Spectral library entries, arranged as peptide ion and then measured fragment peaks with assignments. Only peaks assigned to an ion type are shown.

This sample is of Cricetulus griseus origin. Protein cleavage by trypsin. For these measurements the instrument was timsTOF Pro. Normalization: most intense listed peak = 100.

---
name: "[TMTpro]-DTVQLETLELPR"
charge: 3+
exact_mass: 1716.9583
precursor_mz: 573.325
moz: [175.119, 272.171, 344.183, 368.233, 385.257, 420.243, 493.300, 496.287, 514.304, 521.290, 592.368, 620.360, 627.377, 728.429, 748.416, 839.456, 857.473, 952.550, 970.557, 1098.617]
height: [29, 10, 9, 5, 17, 27, 14, 6, 12, 100, 12, 44, 16, 54, 32, 17, 23, 2, 24, 9]
assignment: ["y1", "y2", "internal LET", "y3-NH3", "y3", "b1", "a2", "y4-H2O", "y4", "b2", "a3", "b3", "y5", "y6", "b4", "y7-H2O", "y7", "y8-H2O", "y8", "y9"]
Estimated probability: 99%

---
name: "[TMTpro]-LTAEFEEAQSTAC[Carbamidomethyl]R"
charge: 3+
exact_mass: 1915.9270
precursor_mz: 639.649
moz: [102.056, 120.081, 175.119, 318.127, 418.300, 507.242, 572.369, 590.381, 594.265, 704.316, 705.302, 719.423, 722.323, 775.348, 793.361, 866.490, 904.390, 922.400, 1124.569]
height: [7, 100, 13, 3, 8, 8, 4, 18, 16, 2, 5, 65, 14, 2, 30, 12, 4, 10, 2]
assignment: ["immonium E", "immonium F", "y1", "y2-NH3", "b1", "y4", "b3-H2O", "b3", "y5", "y6-H2O", "y6-NH3", "b4", "y6", "y7-H2O", "y7", "b5", "y8-H2O", "y8", "b7"]
Estimated probability: 99%